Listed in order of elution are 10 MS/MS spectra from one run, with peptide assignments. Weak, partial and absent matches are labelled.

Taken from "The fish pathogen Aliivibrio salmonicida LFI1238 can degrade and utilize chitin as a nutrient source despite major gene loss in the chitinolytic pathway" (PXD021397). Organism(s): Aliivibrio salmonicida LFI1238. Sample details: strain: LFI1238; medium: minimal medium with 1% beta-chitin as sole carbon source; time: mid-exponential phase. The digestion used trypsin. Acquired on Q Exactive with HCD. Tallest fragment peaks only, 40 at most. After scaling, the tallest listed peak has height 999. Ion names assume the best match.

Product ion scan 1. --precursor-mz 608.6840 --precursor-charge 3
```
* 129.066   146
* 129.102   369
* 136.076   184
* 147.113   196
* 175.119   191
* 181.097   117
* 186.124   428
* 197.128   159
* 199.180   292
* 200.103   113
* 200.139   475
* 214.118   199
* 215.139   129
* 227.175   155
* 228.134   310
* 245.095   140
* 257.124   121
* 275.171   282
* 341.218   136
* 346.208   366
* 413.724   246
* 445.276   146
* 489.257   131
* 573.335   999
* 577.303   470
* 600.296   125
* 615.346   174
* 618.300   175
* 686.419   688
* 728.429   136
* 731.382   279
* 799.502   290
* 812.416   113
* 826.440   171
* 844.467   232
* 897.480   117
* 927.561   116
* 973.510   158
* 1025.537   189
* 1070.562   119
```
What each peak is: y1 +K at 147.113, y3 +GA at 275.171, y4 +A at 346.208, y5 +V at 445.276, y7 +GA at 573.335, y8 +L at 686.419, y9 +I at 799.502, y10 +Q at 927.561, b2 +(+57.02)-GV at 214.118, b8 at 826.440, b8++ at 413.724, b9 +A at 897.480, b10 +Q at 1025.537, y1-H2O at 129.102, y2-H2O at 200.139, a2 at 186.124, int(GA) at 129.066, int(IL-CO) at 199.180, int(AQ) at 200.103, int(IL) at 227.175, int(GAV) at 228.134, int(QGA) at 257.124, int(LGAV) at 341.218
Peptide matches: {"(+57.02)-GVKLEGQGAQILGAVAGAK": "uncertain, 60%", "GVK(+57.02)LEGQGAQILGAVAGAK": "outside chance, 5%", "something unlisted": "outside chance, 35%"}
Localization is not certain.

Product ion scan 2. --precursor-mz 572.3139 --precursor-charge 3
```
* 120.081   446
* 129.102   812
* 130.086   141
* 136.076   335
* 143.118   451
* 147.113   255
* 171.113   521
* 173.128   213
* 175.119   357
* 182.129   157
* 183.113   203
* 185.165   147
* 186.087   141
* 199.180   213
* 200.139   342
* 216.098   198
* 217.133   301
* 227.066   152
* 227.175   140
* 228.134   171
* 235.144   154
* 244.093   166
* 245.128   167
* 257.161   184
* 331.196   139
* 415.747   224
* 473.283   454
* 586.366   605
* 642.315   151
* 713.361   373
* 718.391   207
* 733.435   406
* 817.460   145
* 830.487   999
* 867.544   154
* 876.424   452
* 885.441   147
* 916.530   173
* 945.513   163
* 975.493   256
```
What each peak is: y1 +R at 175.119, y4 +NAL at 473.283, y5 +L at 586.366, y6 +F at 733.435, y7 +P at 830.487, y7++ at 415.747, y8 +D at 945.513, b2 +AK(+57.02) at 257.161, b8 at 885.441, b2-H2O++ at 120.081
Peptide matches: {"AK(+57.02)GQSLQDPFLNALR": "outside chance, 20%", "(+57.02)-AKGQSLQDPFLNALR": "outside chance, 20%", "something unlisted": "uncertain, 60%"}
Localization is not certain.

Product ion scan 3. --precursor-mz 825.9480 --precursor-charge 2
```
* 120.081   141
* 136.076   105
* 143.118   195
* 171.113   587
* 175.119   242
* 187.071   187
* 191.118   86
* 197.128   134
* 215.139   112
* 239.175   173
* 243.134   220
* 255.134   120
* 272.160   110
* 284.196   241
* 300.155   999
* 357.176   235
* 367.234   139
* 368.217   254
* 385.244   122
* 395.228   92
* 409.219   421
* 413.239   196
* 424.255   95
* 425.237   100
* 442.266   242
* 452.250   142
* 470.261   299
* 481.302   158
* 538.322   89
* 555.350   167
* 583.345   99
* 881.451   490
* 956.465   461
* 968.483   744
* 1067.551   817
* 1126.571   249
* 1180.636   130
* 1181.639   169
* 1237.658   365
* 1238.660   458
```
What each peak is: y1 +R at 175.119, y3 +AY at 409.219, y7 at 881.451, y8 +S at 968.483, y9 +V at 1067.551, y10 +I at 1180.636, y11 +G at 1237.658, b2 +LG at 171.113, b3 +E at 300.155, b4 +L at 413.239, b5 +G at 470.261, b6 +I at 583.345, b4-H2O at 395.228, b5-H2O at 452.250, a2 at 143.118, a3 at 272.160, a4 at 385.244, a5 at 442.266, a6 at 555.350, int(GE) at 187.071, int(EL-CO) at 215.139, int(EL) at 243.134, int(LGI) at 284.196, int(GELG) at 357.176, Imm-F at 120.081, Imm-Y at 136.076, y10 13C at 1181.639, y11 13C at 1238.660
Peptide matches: {"LGELGIVSPLFDAYR picked at isotope +1": "secure, 99%"}

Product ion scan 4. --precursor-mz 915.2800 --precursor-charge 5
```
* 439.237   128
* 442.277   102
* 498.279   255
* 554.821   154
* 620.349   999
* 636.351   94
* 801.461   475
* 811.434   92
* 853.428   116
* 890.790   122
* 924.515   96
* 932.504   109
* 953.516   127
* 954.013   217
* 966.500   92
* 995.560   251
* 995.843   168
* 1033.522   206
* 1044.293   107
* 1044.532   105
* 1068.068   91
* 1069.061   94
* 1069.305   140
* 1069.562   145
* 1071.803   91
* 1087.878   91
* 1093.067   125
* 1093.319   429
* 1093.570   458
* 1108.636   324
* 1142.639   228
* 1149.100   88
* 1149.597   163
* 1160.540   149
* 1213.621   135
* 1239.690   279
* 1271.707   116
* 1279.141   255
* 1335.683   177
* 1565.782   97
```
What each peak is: y4 at 442.277, y7 +PVY at 801.461, y8 +M at 932.504, y10 +PL at 1142.639, y11 +P at 1239.690, y11++ at 620.349, y16++ at 953.516, y19++ +YLD at 1149.100, y20++ +E at 1213.621, y21++ +M at 1279.141, y22++ +I at 1335.683, y22+++ at 890.790, y24+++ +NI at 966.500, y26+++ +NS at 1033.522, y27+++ +Y at 1087.878, int(PPLM) at 439.237, y16++ 13C at 954.013, y19++ 13C at 1149.597
Peptide matches: {"TVPTLVDRELALYNSNIIMEYLDERFPHPPLMPVYPVAR picked at isotope +3": "favoured, 65%", "TVPTLVDRELALYN(+0.98)SNIIMEYLDERFPHPPLMPVYPVAR picked at isotope +2": "outside chance, 15%", "TVPTLVDRELALYNSN(+0.98)IIMEYLDERFPHPPLMPVYPVAR picked at isotope +2": "outside chance, 10%"}
The 1 Da shift has two readings: isotope or deamidation.

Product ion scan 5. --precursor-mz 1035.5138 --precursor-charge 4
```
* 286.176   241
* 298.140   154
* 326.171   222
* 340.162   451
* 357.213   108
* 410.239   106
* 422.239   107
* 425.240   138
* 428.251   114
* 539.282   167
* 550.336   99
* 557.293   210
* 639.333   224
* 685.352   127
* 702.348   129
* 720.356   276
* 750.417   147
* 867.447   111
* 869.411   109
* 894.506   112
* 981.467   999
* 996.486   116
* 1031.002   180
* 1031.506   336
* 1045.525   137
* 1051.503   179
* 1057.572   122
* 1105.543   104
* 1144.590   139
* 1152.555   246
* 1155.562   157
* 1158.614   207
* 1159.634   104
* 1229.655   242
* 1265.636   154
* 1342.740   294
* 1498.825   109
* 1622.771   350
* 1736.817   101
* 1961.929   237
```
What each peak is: y3 +FQK at 422.239, y4 +K at 550.336, y6 +AE at 750.417, y9 +GED at 1051.503, y10 +T at 1152.555, y11 +I at 1265.636, y14 +PME at 1622.771, y15 +N at 1736.817, y17 +PQ at 1961.929, y17++ at 981.467, y18++ +V at 1031.002, y27+++ at 1031.506, b3 +TAL at 286.176, b4 +A at 357.213, b5 +A at 428.251, b6 +E at 557.293, b7 +Y at 720.356, b10 +PDL at 1045.525, b11 +V at 1144.590, b5-H2O at 410.239, b6-H2O at 539.282, b7-H2O at 702.348, int(PDL) at 326.171, int(PQN) at 340.162, int(PDLV) at 425.240, int(PDLVVD) at 639.333
Peptide matches: {"TALAAEYPDLVVDVEEITFVPQNPMEITGEDAEKFQK picked at isotope +2": "probable, 90%"}

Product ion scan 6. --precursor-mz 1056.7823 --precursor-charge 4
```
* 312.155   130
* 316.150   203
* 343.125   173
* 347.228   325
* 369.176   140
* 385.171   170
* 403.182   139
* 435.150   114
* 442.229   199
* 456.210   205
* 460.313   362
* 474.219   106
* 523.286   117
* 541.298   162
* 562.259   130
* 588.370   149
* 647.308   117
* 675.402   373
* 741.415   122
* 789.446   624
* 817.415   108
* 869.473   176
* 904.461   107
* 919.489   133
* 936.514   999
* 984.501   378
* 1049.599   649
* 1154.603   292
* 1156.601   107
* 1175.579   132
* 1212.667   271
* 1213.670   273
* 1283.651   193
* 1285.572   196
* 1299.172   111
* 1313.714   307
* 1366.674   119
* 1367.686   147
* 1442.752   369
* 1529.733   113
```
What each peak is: y3 +VTK at 347.228, y4 +L at 460.313, y5 +Q at 588.370, y6 +S at 675.402, y7 +N at 789.446, y8 +F at 936.514, y9 +L at 1049.599, y10 +Y at 1212.667, y11 +T at 1313.714, y12 +E at 1442.752, b3 +SDL at 316.150, b4 +S at 403.182, b5 +A at 474.219, b13 at 1285.572, y8-NH3 at 919.489, b4-H2O at 385.171, b5-H2O at 456.210, b23-NH3++ at 1175.579, int(PTDK) at 442.229, int(PTDKV) at 541.298, y10 13C at 1213.670
Peptide matches: {"SDLSASYGSGFNVIEVPTDKVSLQDAVETYLFNSQLVTK picked at isotope +2": "uncertain, 60%", "SDLSASYGSGFNVIEVPTDKVSLQ(+0.98)DAVETYLFNSQLVTK picked at isotope +1": "outside chance, 25%"}
The 1 Da shift has two readings: isotope or deamidation.

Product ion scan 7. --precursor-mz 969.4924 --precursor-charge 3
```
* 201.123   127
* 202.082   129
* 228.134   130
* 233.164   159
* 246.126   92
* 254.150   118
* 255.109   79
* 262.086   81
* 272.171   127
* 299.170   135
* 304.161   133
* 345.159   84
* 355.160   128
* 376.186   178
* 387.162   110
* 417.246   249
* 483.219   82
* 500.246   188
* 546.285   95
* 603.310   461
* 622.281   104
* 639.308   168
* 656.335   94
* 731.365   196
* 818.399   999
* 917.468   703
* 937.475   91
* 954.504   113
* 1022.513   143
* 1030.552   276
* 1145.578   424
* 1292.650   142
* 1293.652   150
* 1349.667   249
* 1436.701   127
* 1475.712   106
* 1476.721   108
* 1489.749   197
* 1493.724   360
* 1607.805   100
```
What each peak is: y2 +ER at 304.161, y3 +L at 417.246, y4 +E at 546.285, y5 +G at 603.310, y6 +Q at 731.365, y7 +S at 818.399, y8 +V at 917.468, y9 +I at 1030.552, y10 +D at 1145.578, y11 +F at 1292.650, y12 +G at 1349.667, y13 +S at 1436.701, y14 +G at 1493.724, b4 at 387.162, b5 +I at 500.246, b7 +GV at 656.335, b10 +LNA at 954.504, y14-H2O at 1475.712, b3-H2O at 255.109, b5-NH3 at 483.219, b7-NH3 at 639.308, b10-NH3 at 937.475, int(NS) at 202.082, int(NI) at 228.134, int(LNA) at 299.170, int(LAC(+57.02)) at 345.159, int(FDI) at 376.186, y11 13C at 1293.652, y14-H2O 13C at 1476.721
Peptide matches: {"ANSNIGVLNALAC(+57.02)LGSGFDIVSQGELER picked at isotope +2": "secure, 99%"}

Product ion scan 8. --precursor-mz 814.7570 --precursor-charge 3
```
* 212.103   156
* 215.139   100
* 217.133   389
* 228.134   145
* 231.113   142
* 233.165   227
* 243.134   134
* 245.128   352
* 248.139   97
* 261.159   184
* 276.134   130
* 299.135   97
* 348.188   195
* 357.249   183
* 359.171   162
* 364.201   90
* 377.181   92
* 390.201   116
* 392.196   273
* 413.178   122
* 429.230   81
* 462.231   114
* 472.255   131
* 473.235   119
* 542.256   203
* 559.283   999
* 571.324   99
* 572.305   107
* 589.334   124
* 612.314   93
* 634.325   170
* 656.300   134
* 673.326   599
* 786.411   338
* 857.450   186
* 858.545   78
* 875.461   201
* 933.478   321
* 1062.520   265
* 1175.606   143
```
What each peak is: y2 +NK at 261.159, y3 +S at 348.188, y4 +N at 462.231, y5 +P at 559.283, y6 +N at 673.326, y7 +L at 786.411, y8 +F at 933.478, y9 +E at 1062.520, y10 +L at 1175.606, b2 +QF at 276.134, b3 +T at 377.181, b5 +IV at 589.334, b8 +QSA at 875.461, y5-NH3 at 542.256, y6-NH3 at 656.300, b3-H2O at 359.171, b4-H2O at 472.255, b4-NH3 at 473.235, b5-H2O at 571.324, b5-NH3 at 572.305, b8-H2O at 857.450, a2 at 248.139, int(NP) at 212.103, int(TI) at 215.139, int(PF-CO) at 217.133, int(VQ) at 228.134, int(LE) at 243.134, int(PF) at 245.128, int(PNS) at 299.135, int(FLE) at 390.201, int(PFF) at 392.196, int(NPNS) at 413.178, int(PFFLE) at 634.325
Peptide matches: {"QFTIVQSAPFFLEFLNPNSNK picked at isotope +1": "secure, 99%"}

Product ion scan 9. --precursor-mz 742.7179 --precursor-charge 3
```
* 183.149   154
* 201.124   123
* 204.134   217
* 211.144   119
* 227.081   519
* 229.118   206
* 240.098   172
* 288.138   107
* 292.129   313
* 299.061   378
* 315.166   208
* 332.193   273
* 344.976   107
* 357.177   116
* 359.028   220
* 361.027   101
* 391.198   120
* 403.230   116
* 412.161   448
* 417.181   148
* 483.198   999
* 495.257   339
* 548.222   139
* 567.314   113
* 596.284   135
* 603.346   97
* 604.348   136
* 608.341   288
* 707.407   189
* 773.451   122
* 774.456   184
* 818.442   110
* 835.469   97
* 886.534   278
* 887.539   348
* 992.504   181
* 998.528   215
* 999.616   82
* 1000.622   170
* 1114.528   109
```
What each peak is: y2 +GK at 204.134, y3 +Q at 332.193, y4 +Y at 495.257, y5 +L at 608.341, y6 +V at 707.407, y7 +Q at 835.469, y8 +Y at 998.528, b3 +MGV at 288.138, b4 +E at 417.181, b5 +M at 548.222, b10 at 1114.528, y3-NH3 at 315.166, y7-NH3 at 818.442, int(VEQ) at 357.177, int(YQV) at 391.198, int(PIVEQ) at 567.314
Peptide matches: {"MGVEMPIVEQIYQVLYQGK picked at isotope +1": "secure, 99%"}

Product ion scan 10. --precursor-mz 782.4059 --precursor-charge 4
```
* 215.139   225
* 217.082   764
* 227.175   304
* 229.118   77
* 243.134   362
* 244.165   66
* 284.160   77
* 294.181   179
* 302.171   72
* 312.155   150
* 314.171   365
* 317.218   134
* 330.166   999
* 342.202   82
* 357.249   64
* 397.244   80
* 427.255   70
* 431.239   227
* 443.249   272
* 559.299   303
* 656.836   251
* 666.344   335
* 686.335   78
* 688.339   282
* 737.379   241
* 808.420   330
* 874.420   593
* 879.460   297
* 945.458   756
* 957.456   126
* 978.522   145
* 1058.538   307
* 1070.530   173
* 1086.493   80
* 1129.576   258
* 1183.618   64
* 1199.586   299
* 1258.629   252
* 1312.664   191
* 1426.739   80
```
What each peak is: y2 +FK at 294.181, y3 +H at 431.239, y5 +GA at 559.299, y6 +E at 688.339, y7 +W at 874.420, y8 +A at 945.458, y9 +L at 1058.538, y10 +A at 1129.576, y11 +E at 1258.629, b2 +TD at 217.082, b3 +L at 330.166, b4 +L at 443.249, b24++ at 1312.664, b3-H2O at 312.155, a3 at 302.171, int(LE-CO) at 215.139, int(LL) at 227.175, int(DL) at 229.118, int(LE) at 243.134, int(LEA) at 314.171, int(DLL) at 342.202, int(LLEA) at 427.255
Peptide matches: {"TDLLLEAEADEKIAEILEALAWEGAHFK picked at isotope +1": "probable, 90%"}